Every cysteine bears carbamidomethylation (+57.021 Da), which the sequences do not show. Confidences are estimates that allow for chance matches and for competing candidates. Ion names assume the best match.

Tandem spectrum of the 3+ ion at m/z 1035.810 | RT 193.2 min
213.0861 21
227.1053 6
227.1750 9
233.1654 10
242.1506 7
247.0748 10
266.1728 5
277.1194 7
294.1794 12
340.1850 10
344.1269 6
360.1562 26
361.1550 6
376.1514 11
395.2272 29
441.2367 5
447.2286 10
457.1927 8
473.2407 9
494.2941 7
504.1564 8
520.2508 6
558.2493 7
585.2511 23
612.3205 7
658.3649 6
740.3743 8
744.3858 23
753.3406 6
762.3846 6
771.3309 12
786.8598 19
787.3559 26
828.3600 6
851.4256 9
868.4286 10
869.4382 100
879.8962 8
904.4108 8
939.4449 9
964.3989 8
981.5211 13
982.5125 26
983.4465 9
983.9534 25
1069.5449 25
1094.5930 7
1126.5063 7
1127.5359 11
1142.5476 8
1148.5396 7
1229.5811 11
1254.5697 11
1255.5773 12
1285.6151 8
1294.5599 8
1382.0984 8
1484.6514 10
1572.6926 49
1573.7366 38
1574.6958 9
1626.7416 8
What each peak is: 869.4382: y7+, 1572.6926: y13+, 395.2272: y3+, 787.3559: y13++ M+1, 982.5125: y8+, 1069.5449: y9+, 585.2511: int PTEEQ, 744.3858: b7-H2O+, 213.0861: int PD, 786.8598: y13++, 771.3309: int PTEEQW, 294.1794: y2+, 1229.5811: y10+, 376.1514: int PDY, 233.1654: a2+, 247.0748: int DM, 473.2407: b4-H2O+, 851.4256: y7-H2O+, 879.8962: y14++, 457.1927: int PTEE, 504.1564: int PDMC, 494.2941: y4+, 277.1194: int FE, 762.3846: b7+, 361.1550: int CSL, 344.1269: int PDM
Best hit: IFETLGTPTEEQWPDMCSLPDYVTFK via the M+1 peak [0.50] / IFETLGTPTEEQ[Deamidated]WPDMCSLPDYVTFK [0.35]
From protein: Cyclin-dependent kinase 7 (CDK7, P50613) | Protein positions: 225-250 | Organism: Homo sapiens

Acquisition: In terms of species, the sample is from Homo sapiens. Digestion: trypsin. Spectra were acquired by HCD fragmentation.